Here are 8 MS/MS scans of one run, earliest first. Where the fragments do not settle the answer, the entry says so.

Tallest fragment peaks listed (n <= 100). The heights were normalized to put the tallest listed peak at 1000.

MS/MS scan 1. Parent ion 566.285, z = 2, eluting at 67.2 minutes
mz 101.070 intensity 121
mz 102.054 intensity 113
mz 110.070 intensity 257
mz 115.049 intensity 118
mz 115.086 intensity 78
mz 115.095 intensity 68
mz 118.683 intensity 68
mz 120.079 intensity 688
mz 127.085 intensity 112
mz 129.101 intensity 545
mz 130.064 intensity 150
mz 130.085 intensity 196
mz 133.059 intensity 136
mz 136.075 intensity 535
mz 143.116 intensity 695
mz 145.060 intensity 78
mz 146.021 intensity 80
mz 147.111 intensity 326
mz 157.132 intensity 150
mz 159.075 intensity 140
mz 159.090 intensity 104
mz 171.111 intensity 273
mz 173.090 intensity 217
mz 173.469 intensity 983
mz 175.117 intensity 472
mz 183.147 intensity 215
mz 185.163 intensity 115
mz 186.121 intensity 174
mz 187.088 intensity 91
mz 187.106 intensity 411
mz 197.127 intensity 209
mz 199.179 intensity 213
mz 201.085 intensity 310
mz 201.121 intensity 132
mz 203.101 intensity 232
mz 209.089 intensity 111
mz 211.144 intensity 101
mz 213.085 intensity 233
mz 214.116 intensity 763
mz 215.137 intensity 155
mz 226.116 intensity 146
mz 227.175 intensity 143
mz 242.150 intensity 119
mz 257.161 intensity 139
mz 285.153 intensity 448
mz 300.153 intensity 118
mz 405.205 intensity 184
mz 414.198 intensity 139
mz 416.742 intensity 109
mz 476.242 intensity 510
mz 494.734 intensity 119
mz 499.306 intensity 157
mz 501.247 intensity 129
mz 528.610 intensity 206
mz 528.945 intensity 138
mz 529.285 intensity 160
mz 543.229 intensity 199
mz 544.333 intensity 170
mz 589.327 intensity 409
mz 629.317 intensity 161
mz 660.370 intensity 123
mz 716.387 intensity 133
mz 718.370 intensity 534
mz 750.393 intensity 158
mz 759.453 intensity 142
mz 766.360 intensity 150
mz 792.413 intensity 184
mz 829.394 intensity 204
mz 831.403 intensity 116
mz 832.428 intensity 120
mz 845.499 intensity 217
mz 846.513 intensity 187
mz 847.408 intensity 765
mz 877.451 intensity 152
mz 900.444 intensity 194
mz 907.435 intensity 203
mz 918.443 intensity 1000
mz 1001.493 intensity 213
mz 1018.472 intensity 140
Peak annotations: 102.054 (immonium E), 115.049 (b1), 175.117 (y1), 186.121 (a2), 214.116 (b2), 257.161 (a3), 285.153 (b3), 300.153 (internal VAE), 405.205 (y3), 414.198 (b4), 476.242 (y4), 589.327 (y5), 718.370 (y6), 829.394 (y7-H2O), 847.408 (y7), 918.443 (y8)
Candidate sequences: {"(+43.01)-AVAEELATER": 0.90}
Monoisotopic mass: 1130.5568 Da
Explained intensity: 32%
Bond coverage: 8 of 9

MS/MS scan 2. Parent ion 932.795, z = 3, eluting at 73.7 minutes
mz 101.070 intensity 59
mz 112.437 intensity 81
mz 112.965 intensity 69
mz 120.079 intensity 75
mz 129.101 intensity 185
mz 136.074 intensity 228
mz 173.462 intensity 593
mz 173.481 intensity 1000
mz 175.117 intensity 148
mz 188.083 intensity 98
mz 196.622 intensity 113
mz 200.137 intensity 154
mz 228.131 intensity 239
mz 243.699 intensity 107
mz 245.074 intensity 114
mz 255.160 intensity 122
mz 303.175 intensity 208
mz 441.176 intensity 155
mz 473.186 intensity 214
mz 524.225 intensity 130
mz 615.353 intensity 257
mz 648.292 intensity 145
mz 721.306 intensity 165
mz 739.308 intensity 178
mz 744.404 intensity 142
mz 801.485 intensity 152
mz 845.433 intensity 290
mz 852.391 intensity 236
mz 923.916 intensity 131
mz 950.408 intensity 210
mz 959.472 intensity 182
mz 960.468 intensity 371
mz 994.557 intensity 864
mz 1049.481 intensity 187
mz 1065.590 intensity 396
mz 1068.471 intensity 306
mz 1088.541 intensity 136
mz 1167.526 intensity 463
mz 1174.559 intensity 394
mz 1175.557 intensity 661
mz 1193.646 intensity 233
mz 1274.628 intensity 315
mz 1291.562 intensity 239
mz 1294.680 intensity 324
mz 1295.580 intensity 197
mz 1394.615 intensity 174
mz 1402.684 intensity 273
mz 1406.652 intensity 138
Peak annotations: 101.070 (immonium Q), 175.117 (y1), 200.137 (internal VQ-CO), 228.131 (internal VQ), 303.175 (y3), 524.225 (b4), 615.353 (y6), 648.292 (b11 2+), 721.306 (b6-H2O), 739.308 (b6), 744.404 (y7), 845.433 (y8), 852.391 (b7), 960.468 (y9), 1068.471 (b9), 1088.541 (y10), 1167.526 (b10), 1174.559 (b21-H2O 2+), 1175.557 (y11), 1274.628 (y12), 1295.580 (b11), 1402.684 (y13)
Candidate sequences: {"AWHESQISEVQVQVSQN(+0.98)TEALQGAR": 0.85}
Monoisotopic mass: 2795.3474 Da
Explained intensity: 46%
Bond coverage: 16 of 24

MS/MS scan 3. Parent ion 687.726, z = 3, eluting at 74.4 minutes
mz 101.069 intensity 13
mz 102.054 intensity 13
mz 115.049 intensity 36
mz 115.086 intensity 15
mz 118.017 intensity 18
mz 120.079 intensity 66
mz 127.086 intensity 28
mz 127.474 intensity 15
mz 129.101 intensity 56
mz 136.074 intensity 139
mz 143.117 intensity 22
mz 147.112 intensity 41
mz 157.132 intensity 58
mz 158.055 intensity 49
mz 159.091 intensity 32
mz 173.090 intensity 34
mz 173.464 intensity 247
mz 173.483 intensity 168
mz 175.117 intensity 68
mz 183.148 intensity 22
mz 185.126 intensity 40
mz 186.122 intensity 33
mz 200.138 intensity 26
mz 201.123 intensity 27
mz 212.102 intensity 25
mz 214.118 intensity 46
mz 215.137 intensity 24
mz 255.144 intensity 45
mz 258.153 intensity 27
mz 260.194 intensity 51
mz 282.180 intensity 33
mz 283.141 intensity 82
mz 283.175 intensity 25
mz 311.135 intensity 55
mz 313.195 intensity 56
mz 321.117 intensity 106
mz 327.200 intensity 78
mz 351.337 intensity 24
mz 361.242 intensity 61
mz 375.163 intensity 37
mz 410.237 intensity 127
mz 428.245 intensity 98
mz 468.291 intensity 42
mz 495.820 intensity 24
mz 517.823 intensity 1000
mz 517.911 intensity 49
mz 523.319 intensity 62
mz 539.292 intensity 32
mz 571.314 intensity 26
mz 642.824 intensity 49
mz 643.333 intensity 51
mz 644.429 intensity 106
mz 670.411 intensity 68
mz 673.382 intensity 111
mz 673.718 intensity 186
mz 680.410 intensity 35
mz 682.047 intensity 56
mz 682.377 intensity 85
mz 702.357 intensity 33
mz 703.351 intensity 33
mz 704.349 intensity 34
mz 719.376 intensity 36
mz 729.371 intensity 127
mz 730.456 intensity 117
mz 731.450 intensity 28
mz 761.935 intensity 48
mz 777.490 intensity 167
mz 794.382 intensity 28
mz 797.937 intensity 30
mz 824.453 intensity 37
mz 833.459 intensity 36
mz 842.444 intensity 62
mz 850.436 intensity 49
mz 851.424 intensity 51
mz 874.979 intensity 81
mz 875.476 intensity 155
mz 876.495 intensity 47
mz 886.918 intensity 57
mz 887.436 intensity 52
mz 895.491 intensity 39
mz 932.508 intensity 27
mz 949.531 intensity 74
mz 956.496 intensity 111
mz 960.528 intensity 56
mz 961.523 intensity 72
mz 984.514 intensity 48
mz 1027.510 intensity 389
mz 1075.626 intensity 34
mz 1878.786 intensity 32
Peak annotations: 102.054 (immonium E), 129.101 (a1), 136.074 (immonium Y), 175.117 (y1), 186.122 (y3 2+), 255.144 (y2-NH3), 313.195 (b2), 468.291 (y4), 517.823 (y9 2+), 539.292 (b4), 642.824 (b10 2+), 680.410 (y12 2+), 682.047 (precursor-NH3 3+), 682.377 (precursor-NH3 3+ isotope), 702.357 (b5), 761.935 (y13 2+), 777.490 (y7), 874.979 (y15 2+), 875.476 (y15 2+ isotope), 895.491 (b15 2+), 1027.510 (b8)
Candidate sequences: {"(+43.01)-LRPEYPIDTRPVIPVPR": 0.65}

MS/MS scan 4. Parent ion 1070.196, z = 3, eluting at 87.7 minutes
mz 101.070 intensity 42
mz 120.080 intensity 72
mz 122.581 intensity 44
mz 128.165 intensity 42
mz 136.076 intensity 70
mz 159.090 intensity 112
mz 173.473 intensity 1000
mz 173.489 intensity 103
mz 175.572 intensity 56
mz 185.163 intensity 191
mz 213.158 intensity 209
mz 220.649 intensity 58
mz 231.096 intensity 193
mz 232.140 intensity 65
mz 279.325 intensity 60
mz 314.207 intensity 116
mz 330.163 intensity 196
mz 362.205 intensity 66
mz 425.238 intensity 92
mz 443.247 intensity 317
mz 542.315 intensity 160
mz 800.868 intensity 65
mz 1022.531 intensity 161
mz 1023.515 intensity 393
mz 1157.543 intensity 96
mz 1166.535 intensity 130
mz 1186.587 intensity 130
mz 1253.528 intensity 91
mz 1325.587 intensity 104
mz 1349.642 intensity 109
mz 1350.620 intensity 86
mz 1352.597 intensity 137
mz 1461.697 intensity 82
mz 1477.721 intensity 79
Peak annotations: 101.070 (immonium Q), 120.080 (immonium F), 136.076 (immonium Y), 159.090 (immonium W), 185.163 (a2), 213.158 (b2), 231.096 (internal TE), 314.207 (b3), 330.163 (internal VTE), 362.205 (y3), 425.238 (b4-H2O), 443.247 (b4), 542.315 (b5), 1023.515 (y9), 1186.587 (y10), 1349.642 (y11), 1477.721 (y12)
Candidate sequences: {"LVTEVIQNGDDFTWIQYYPN(+0.98)NHVVTNK": 0.40, "LVTEVIQNGDDFTWIQYYPNN(+0.98)HVVTNK": 0.40, "LVTEVIQNGDDFTWIQYYPNNHVVTN(+0.98)K": 0.05}
The doubt is over which residue is modified.

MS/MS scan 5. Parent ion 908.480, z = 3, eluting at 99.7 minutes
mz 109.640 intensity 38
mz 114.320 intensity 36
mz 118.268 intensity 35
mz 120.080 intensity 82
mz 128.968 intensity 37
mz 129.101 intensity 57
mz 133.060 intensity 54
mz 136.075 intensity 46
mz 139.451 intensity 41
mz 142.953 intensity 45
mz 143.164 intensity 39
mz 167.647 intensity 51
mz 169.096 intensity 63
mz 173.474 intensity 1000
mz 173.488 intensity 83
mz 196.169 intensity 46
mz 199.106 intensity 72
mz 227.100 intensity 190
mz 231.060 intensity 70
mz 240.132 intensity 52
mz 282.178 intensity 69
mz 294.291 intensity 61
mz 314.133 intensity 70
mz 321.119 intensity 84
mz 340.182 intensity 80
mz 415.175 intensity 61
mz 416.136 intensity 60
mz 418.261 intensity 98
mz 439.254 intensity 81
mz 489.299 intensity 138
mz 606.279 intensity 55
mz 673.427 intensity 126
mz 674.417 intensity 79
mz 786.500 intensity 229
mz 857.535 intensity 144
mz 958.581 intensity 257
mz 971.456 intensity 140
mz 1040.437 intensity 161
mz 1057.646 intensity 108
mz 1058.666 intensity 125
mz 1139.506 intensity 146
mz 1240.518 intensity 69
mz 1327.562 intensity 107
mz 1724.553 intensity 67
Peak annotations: 120.080 (immonium F), 129.101 (y1-H2O), 231.060 (b2), 314.133 (internal SPE), 340.182 (internal PEI), 415.175 (internal TSPE), 416.136 (b4), 418.261 (y4), 439.254 (internal PEIV), 489.299 (y5), 673.427 (y7), 786.500 (y8), 857.535 (y9), 958.581 (y10), 1040.437 (b10), 1057.646 (y11), 1139.506 (b11), 1327.562 (b13)
Candidate sequences: {"N(+0.98)DANPATHAFVTSPEIVTALAIAGTLK": 0.80, "NDAN(+0.98)PATHAFVTSPEIVTALAIAGTLK": 0.05}
The doubt is over which residue is modified.

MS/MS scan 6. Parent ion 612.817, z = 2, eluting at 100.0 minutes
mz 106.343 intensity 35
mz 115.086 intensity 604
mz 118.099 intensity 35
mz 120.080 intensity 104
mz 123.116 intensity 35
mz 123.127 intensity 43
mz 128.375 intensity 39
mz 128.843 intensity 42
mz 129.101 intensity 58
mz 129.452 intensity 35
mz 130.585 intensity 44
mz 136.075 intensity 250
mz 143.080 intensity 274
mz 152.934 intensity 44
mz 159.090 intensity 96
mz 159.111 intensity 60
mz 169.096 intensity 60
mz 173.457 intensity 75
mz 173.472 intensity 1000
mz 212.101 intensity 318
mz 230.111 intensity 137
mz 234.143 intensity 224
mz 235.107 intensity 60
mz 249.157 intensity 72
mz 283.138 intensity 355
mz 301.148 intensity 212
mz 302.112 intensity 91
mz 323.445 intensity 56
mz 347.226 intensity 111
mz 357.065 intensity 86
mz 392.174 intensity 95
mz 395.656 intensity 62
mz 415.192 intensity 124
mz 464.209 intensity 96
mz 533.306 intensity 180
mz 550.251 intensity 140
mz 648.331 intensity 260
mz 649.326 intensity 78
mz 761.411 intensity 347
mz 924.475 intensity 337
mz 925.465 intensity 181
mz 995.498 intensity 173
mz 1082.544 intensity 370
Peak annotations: 115.086 (a1), 129.101 (y1-H2O), 136.075 (immonium Y), 143.080 (b1), 159.090 (immonium W), 212.101 (b2-H2O), 230.111 (b2), 234.143 (y2), 235.107 (internal AY), 283.138 (b3-H2O), 301.148 (b3), 302.112 (internal DW), 347.226 (y3), 415.192 (internal IDW), 464.209 (b4), 533.306 (y4), 648.331 (y5), 761.411 (y6), 924.475 (y7), 1082.544 (y9)
Candidate sequences: {"(+43.01)-VSAYIDWISK": 0.85}
Monoisotopic mass: 1223.6186 Da
Explained intensity: 63%
Bond coverage: 8 of 9

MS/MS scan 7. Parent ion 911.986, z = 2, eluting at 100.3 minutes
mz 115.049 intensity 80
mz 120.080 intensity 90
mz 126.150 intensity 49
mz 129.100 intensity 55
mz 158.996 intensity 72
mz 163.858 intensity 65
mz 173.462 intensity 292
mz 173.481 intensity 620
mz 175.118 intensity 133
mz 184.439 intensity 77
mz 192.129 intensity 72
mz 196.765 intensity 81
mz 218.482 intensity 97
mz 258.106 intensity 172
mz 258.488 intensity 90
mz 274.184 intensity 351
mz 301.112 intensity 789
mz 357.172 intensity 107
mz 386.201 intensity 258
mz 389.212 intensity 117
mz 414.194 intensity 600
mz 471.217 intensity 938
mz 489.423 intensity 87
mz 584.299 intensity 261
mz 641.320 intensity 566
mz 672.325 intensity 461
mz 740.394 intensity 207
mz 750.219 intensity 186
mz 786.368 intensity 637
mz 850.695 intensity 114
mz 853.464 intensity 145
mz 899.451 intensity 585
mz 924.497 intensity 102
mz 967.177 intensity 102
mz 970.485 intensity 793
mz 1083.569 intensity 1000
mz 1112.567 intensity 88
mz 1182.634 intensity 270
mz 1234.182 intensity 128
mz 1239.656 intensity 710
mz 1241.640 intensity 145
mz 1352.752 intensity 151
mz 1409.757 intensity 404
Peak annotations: 115.049 (b1), 175.118 (y1), 274.184 (y2), 301.112 (b3), 357.172 (internal ADIG), 386.201 (a4), 389.212 (y3), 414.194 (b4), 471.217 (b5), 584.299 (b6), 641.320 (b7), 672.325 (y6), 740.394 (b8), 786.368 (y7), 853.464 (b9), 899.451 (y8), 924.497 (b10), 970.485 (y9), 1083.569 (y10), 1182.634 (y11), 1239.656 (y12), 1352.752 (y13), 1409.757 (y14)
Candidate sequences: {"(+43.01)-AADIGLGVIALNPADDVR": 0.90}
Monoisotopic mass: 1821.9585 Da
Explained intensity: 78%
Bond coverage: 14 of 17

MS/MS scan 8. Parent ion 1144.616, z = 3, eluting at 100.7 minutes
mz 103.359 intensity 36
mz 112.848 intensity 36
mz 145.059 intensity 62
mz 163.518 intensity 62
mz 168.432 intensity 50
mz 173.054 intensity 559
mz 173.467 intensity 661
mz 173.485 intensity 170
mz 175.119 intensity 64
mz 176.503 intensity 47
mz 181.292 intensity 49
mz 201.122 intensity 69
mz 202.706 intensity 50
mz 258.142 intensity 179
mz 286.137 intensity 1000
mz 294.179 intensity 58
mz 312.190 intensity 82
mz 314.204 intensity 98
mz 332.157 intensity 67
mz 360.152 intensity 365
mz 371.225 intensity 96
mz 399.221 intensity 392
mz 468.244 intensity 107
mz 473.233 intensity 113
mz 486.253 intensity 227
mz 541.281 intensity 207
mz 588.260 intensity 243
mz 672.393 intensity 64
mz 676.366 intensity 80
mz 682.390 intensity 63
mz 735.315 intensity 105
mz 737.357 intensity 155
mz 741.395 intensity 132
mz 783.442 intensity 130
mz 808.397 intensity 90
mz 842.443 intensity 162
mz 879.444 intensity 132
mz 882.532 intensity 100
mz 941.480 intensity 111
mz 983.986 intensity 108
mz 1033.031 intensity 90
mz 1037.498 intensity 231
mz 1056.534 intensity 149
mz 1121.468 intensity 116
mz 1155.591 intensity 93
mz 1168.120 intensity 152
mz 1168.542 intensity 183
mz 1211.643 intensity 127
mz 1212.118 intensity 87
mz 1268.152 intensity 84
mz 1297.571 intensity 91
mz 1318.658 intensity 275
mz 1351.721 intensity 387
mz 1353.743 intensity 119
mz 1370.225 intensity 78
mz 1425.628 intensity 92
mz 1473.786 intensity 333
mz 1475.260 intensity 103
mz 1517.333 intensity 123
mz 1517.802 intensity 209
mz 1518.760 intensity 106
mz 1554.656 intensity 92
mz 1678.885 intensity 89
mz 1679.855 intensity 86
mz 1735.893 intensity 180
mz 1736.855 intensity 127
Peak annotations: 145.059 (a1), 173.054 (b1), 175.119 (y1), 201.122 (internal IS), 258.142 (a2), 286.137 (b2), 294.179 (internal PLT-H2O), 312.190 (internal PLT), 314.204 (internal IIS), 371.225 (a3), 399.221 (b3), 468.244 (b4-H2O), 486.253 (b4), 541.281 (y4), 676.366 (y12 2+), 741.395 (y6), 842.443 (y7), 1033.031 (y19 2+), 1056.534 (y9), 1155.591 (y10), 1351.721 (y12), 1473.786 (y28 2+), 1678.885 (y15), 1735.893 (y16)
Candidate sequences: {"(+43.01)-EIISPLTTLSGIVVTEGPTEPVVDVTTVHTQR": 0.40}

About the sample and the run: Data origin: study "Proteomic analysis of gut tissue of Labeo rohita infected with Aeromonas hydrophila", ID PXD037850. The sample was prepared from Labeo rohita. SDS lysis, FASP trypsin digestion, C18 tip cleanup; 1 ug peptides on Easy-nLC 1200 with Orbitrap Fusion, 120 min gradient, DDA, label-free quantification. Sample details: material: intestine tissue; treatment: vehicle (PBS injection); time: 48 hours post infection. Digested with trypsin. The instrument was Orbitrap Fusion, and the fragmentation method was HCD.